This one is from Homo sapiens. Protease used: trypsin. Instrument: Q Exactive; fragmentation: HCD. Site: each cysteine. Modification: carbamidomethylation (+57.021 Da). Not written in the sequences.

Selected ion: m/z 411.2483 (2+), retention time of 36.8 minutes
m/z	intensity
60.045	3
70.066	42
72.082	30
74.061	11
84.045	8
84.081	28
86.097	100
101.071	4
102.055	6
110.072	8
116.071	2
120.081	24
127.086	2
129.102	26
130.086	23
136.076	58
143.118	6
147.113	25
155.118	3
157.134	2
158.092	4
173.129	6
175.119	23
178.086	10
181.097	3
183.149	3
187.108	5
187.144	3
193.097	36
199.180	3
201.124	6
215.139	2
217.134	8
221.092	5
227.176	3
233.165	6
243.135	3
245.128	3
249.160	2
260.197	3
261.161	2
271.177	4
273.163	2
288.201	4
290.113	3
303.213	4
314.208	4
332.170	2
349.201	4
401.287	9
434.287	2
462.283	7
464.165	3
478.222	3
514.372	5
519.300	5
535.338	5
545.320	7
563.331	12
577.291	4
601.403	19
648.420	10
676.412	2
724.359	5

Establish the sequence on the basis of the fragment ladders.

The precursor appears at m/z 411.2483 with charge 2+; its neutral mass is 820.482 Da.

y-ion series, C-terminus onward, starting at 19.018 (water plus a proton):
y1 175.119: +156.101 = R
y2 288.201: +113.082 = L/I
y3 401.287: +113.086 = L/I
y4 514.372: +113.085 = L/I
y5 601.403: +87.031 = S
Intact peptide (MH+) less the final y ion: 220.09 = maybe G + Y; order not shown

Sequence with mass gaps: [gap 220.09]SLLLR. Any L could be I.

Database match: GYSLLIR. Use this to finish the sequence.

GY weighs 220.085, for the gap of 220.09.
Peptide mass: 820.481 Da (calculated).

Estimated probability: 99%
Annotation:
mz,ion
60.05,Imm-S
86.10,Imm-L/I
136.08,Imm-Y
158.09,y(1)-NH3
175.12,y(1)
193.10,a(2)
221.09,b(2)
271.18,y(2)-NH3
288.20,y(2)
290.11,b(3)-H2O
314.21,int. SLL
401.29,y(3)
514.37,y(4)
601.40,y(5)